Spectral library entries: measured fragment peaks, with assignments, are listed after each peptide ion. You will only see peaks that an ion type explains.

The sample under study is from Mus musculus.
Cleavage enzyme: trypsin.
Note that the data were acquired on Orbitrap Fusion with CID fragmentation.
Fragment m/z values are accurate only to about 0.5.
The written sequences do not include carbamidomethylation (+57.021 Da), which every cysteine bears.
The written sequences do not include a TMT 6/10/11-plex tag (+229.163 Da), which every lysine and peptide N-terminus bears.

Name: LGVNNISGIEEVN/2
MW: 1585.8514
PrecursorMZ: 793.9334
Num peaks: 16
472.52 9 y4-H2O
490.27 13 y4
499.42 11 b3
660.55 16 y6
661.50 7 y6 isotope
727.38 28 b5
747.59 35 y7
785.14 28 prec-H2O++
840.67 86 b6
860.70 35 y8
927.85 26 b7
984.76 12 b8
1097.80 100 b9
1098.66 15 b9 isotope
1355.99 53 b11
1356.88 4 b11 isotope
Match confidence: firm, 99%